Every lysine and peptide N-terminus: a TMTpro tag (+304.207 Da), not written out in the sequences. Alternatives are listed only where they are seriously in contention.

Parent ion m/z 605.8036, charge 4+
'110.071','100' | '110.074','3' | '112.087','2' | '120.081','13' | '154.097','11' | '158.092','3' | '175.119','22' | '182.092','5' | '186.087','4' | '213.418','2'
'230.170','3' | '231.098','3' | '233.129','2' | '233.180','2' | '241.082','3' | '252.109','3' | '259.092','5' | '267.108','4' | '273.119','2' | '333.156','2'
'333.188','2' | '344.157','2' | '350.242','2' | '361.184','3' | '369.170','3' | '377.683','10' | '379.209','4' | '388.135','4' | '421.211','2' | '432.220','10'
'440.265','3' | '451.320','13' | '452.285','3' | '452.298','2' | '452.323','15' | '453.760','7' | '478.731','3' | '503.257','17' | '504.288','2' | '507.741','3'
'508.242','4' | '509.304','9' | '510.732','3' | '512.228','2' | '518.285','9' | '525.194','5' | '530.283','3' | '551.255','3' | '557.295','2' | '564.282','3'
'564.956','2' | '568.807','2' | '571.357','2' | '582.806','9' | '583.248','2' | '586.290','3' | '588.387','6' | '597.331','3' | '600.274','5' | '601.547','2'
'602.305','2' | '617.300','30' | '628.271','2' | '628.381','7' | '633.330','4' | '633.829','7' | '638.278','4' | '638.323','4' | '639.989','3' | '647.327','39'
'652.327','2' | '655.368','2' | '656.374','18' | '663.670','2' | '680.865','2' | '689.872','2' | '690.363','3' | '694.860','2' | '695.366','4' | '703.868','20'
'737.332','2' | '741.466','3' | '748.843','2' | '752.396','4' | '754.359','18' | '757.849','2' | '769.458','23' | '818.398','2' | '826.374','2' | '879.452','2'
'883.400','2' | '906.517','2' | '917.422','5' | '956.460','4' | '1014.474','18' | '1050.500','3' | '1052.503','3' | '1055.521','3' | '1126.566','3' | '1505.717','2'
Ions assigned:
175.12,y1
361.18,y3
432.22,y4
503.26,y5
617.30,y6
754.36,y7
377.68,y7²⁺
917.42,y8
1014.47,y9
507.74,y9²⁺
564.28,y10²⁺
757.85,y13²⁺
826.37,y14²⁺
551.26,y14³⁺
956.46,y16²⁺
478.73,y16⁴⁺
452.29,b1
509.30,b2
656.37,b3
769.46,b4
906.52,b5
453.76,b5²⁺
518.29,b6²⁺
582.81,b7²⁺
647.33,b8²⁺
703.87,b9²⁺
752.40,b10²⁺
639.99,b13³⁺
663.67,b14³⁺
158.09,y1-NH3
273.12,y2-NH3
344.16,y3-NH3
600.27,y6-NH3
737.33,y7-NH3
369.17,y7-NH3²⁺
748.84,y13-H2O²⁺
638.32,b8-H2O²⁺
694.86,b9-H2O²⁺
628.38,a3
741.47,a4
601.55,parent-NH3⁴⁺
186.09,internal-NA
231.10,internal-EE-CO
241.08,internal-EE-H2O
252.11,internal-HN
259.09,internal-EE
267.11,internal-HE
388.14,internal-EEE
512.23,internal-PYHN
525.19,internal-HEEE
110.07,immonium H
112.09,immonium R-NH3
120.08,immonium F
Top candidate: FGFLHEEELPYHNAAADR
Confidence in the match: very high
Other possibilities: none
Mods: only the fixed ones; Formula: C104[13C]7H159N27[15N]2O32; Monoisotopic mass: 2419.1881 Da; Explained intensity: 75%; From protein: USP6 N-terminal-like protein (Usp6nl, Q80XC3); Species: Mus musculus; Order not fixed by the main ion series: A16-D17

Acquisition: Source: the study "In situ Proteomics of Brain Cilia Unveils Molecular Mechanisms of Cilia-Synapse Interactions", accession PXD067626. Species: Mus musculus. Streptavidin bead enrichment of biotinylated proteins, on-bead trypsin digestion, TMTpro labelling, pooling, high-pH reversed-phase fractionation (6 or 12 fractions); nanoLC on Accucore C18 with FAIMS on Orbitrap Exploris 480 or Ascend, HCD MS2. Sample conditions: extract: streptavidin-enriched biotinylated proteins; fraction: fraction 4. Proteins were digested with trypsin. For these spectra the fragmentation method was HCD.